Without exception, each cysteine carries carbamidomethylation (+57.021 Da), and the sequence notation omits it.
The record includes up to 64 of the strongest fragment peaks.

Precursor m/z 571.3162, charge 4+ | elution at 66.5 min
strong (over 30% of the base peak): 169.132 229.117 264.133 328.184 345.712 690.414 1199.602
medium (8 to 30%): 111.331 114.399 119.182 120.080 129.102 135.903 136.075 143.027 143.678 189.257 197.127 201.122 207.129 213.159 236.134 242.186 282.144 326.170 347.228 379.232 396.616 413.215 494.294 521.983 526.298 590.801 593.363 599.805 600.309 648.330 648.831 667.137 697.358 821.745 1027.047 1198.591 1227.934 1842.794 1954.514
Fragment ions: 347.228 -> y3, 494.294 -> y4, 593.363 -> y5, 690.414 -> y6, 345.712 -> y6++, 1198.591 -> b10, 599.805 -> b10++, 648.330 -> b11++, 129.102 -> y1-H2O, 242.186 -> y2-H2O, 326.170 -> b3-NH3, 590.801 -> b10-H2O++, 264.133 -> internal PPS-H2O, 282.144 -> internal PPS, 120.080 -> immonium F, 600.309 -> b10++ 13C, 648.831 -> b11++ 13C
Peptide call: DKVEFIHVTEPPSLPVFSLK
Estimated confidence: 90%
Chemical formula: C108H168N24O30 | Precursor mass error: -0.1 ppm | Neutral mass: 2281.236 Da

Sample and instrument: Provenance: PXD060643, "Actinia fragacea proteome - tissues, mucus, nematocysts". The biological material was derived from Actinia fragacea. Experimental condition: extract: SDT buffer protein extract, trypsin digest. Proteolytic enzyme: trypsin. The mass spectrometer used for acquisition was Q Exactive HF.